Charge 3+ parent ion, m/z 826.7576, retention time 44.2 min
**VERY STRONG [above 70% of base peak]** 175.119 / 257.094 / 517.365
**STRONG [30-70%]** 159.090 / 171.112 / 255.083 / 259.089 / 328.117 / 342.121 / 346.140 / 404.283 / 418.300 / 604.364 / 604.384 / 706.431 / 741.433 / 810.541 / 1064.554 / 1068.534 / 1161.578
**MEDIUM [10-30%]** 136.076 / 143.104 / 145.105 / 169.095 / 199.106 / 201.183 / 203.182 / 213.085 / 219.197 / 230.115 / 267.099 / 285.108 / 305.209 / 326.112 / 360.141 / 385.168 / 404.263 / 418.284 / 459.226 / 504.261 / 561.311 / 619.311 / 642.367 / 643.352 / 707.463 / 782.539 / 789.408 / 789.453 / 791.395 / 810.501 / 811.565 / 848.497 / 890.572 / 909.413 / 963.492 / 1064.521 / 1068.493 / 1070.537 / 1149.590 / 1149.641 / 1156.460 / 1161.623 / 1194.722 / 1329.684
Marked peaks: y1 +R (175.119), y8 (789.408), y10 +SS (963.492), y11 +T (1064.521), y12 +P (1161.578), y14 +PA (1329.684), b1 +[iTRAQ8plex]-L (418.300), b2 +W (604.384), b4 +PF (848.497), b7 +VSD (1149.641), imm. W (159.090)
Plausible peptides:
1) [iTRAQ8plex]-LWPFVSDPAPTSSSQAAVSAR | fairly high
Explained intensity: 20%
Backbone bonds with an ion: 9 of 20
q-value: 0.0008
From protein: Syntaxin binding protein 2 (STXBP2, A0ABI8ABW8)
Position in protein: 506-526
Residues whose order the peaks leave open: P3-F4, V5-D7, P8-A9, S14-A20

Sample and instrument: Taxon: Felis catus. The sample: time: 7 days post-infection. Enzymatic digestion was performed using trypsin. Acquired on TripleTOF 5600.